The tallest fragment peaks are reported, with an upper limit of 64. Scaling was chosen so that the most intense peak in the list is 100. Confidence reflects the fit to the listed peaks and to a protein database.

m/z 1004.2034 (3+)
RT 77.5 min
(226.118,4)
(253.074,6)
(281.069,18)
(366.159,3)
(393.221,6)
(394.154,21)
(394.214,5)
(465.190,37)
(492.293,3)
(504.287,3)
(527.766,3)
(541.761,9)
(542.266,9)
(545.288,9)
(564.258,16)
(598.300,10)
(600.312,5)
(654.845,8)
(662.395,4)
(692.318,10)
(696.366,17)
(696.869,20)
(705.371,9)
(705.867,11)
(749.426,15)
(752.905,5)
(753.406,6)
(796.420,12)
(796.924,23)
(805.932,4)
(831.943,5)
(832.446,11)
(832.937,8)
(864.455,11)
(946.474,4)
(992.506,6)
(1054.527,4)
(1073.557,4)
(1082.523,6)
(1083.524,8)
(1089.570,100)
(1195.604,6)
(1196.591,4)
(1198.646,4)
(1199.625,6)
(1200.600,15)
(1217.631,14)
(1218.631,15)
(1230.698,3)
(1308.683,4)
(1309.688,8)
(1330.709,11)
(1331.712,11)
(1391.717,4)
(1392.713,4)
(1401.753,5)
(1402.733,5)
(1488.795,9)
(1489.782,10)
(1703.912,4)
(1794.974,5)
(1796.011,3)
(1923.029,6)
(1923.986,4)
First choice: C(pyrocam)HLAVQGPVHILTLSALQPQDSGLVAFR
Reliability: more likely than not
Other possibilities: nothing close
Observed mass: 3009.588 Da
Ions assigned: 393.221: y3, 492.293: y4, 662.395: y6, 749.426: y7, 864.455: y8, 992.506: y9, 1089.570: y10, 545.288: y10^2, 1217.631: y11, 1330.709: y12, 1401.753: y13, 1488.795: y14, 281.069: b2, 394.154: b3, 465.190: b4, 564.258: b5, 692.318: b6, 1082.523: b10, 541.761: b10^2, 1195.604: b11, 598.300: b11^2, 1308.683: b12, 654.845: b12^2, 705.371: b13^2, 1309.688: b25^2, 1199.625: y11-H2O, 1200.600: y11-NH3, 600.312: y11-H2O^2, 1391.717: b13-H2O, 1392.713: b13-NH3, 696.366: b13-H2O^2, 696.869: b13-NH3^2, 752.905: b14-H2O^2, 753.406: b14-NH3^2, 796.420: b15-H2O^2, 796.924: b15-NH3^2, 831.943: b16-H2O^2, 832.446: b16-NH3^2, 253.074: a2, 366.159: a3, 1054.527: a10, 226.118: int QP, 542.266: b10^2+i, 705.867: b13^2+i, 1083.524: b10+i, 1218.631: y11+i, 1331.712: y12+i

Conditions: The sample was taken from Mus musculus. Digested with trypsin. Peptides were fragmented with HCD and the spectra were recorded on Orbitrap Fusion Lumos.